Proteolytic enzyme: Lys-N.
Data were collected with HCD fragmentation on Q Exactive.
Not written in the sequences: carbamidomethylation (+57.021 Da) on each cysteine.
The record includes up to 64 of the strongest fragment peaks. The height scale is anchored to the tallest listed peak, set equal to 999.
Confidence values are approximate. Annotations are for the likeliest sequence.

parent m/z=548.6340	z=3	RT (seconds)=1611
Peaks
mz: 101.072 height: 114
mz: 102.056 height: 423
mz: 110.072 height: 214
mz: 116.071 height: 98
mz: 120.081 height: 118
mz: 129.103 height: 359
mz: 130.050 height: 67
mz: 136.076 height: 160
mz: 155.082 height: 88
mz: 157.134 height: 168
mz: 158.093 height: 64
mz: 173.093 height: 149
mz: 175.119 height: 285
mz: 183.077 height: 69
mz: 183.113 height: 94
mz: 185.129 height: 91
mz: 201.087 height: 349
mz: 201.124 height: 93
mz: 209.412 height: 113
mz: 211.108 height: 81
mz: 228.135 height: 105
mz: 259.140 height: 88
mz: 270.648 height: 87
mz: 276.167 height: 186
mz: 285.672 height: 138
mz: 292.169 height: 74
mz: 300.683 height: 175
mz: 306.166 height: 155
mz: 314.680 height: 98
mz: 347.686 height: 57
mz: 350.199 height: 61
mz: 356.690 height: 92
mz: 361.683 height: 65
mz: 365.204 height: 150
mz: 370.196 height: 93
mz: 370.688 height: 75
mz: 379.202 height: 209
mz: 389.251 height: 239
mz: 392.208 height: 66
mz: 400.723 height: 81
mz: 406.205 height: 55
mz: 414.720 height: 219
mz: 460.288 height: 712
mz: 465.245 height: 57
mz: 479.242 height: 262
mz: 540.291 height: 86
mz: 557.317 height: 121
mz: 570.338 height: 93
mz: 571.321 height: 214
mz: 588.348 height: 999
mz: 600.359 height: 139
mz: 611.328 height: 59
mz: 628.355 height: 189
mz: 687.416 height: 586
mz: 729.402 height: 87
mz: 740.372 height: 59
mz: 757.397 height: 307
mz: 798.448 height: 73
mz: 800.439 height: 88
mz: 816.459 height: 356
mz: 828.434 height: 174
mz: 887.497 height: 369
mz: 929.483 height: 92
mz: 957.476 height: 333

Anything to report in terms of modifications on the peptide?
No.

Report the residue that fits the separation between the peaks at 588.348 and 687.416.
Taking the difference yields 99.068, in agreement with valine (V), residue mass 99.068.

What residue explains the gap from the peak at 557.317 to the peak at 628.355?
The two peaks differ by 71.038; this matches alanine (A), residue mass 71.037.

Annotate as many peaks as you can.
y1 (175.119), y2 (276.167), y3 (389.251), y4 (460.288), y5 (588.348), y6 (687.416), y7 (816.459), y8 (887.497), b5 (557.317), b6 (628.355), b6 2+ (314.680), b7 (757.397), b7 2+ (379.202), b8 (828.434), b8 2+ (414.720), b9 (957.476), b9 2+ (479.242), y1-NH3 (158.093), y2-NH3 (259.140), y5-H2O (570.338), y5-NH3 (571.321), y5-H2O 2+ (285.672), y7-H2O (798.448), b5-NH3 (540.291), b5-NH3 2+ (270.648), b6-NH3 (611.328), b6-NH3 2+ (306.166), b7-NH3 (740.372), b7-H2O 2+ (370.196), b7-NH3 2+ (370.688), b8-NH3 2+ (406.205), a6 (600.359), a7 (729.402), a8 (800.439), a9 (929.483), internal AL-CO (157.134), internal AE-CO (173.093), internal AE-H2O (183.077), internal AL (185.129), internal AE (201.087), internal VQ (228.135), Q immonium (101.072), E immonium (102.056)

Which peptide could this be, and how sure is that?
KRASNAEAEVQALTR
Reliability: very strong

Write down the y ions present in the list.
y1, y2, y3, y4, y5, y6, y7 and y8.